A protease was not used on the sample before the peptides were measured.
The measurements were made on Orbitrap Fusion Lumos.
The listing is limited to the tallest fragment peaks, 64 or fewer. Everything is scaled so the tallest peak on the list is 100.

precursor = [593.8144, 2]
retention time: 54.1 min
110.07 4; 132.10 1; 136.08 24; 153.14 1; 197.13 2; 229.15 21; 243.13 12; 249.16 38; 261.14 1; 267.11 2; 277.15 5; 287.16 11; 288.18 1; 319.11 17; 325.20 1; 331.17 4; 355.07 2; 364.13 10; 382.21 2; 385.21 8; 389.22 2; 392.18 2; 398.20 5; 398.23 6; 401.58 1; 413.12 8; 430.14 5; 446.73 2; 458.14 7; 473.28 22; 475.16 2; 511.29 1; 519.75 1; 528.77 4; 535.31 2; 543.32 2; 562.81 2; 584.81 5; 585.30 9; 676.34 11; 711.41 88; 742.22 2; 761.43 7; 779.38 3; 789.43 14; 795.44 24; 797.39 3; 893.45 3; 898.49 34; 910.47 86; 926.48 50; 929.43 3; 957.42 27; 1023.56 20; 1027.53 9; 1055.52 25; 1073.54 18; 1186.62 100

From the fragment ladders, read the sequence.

The precursor, m/z 593.8144 with charge state 2+, has neutral mass 1185.614 Da.

y ions, from the C-terminus, starting at water plus a proton (19.018):
y1 132.10: +113.08 = L/I
y2 261.14: +129.04 = E
y3 398.20: +137.06 = H
y4 511.29: +113.09 = L/I
y6 795.44: +284.15 = tentatively Q + R, order unknown
y7 910.47: +115.03 = D
y8 1023.56: +113.09 = L/I
The gap from the last y ion to the whole peptide (MH+) is 163.06, which corresponds to Y

From a start of one proton (1.007), the b ions read from the N-terminal end:
b2 277.15: +276.14 = tentatively L/I + Y, order unknown
b3 392.18: +115.03 = D
b5 676.34: +284.16 = tentatively Q + R, order unknown
b6 789.43: +113.09 = L/I
b7 926.48: +137.05 = H
b8 1055.52: +129.04 = E
Between the last b ion and the whole peptide (MH+ - H2O): 113.09 = L/I

Result: YLD<284.16>LHEL, incomplete where a mass is shown. L = Leu or Ile.

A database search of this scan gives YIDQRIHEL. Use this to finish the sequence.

284.16: QR, 284.160 by calculation
Its calculated mass is 1185.614 Da, and the precursor gives 1185.614.

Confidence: high
Annotation:
mz,ion
110.07,immonium H
132.10,y1
136.08,immonium Y
243.13,y2-18
249.16,a2
261.14,y2
267.11,HE internal
277.15,b2
389.22,y6-18^2
392.18,b3
398.20,y3
398.23,y6^2
446.73,y7-18^2
511.29,y4
519.75,b8-17^2
535.31,QRIH internal
584.81,precursor-18^2
585.30,precursor-17^2
676.34,b5
761.43,a6
789.43,b6
795.44,y6
893.45,y7-17
898.49,a7
910.47,y7
926.48,b7
1023.56,y8
1027.53,a8
1055.52,b8
1186.62,precursor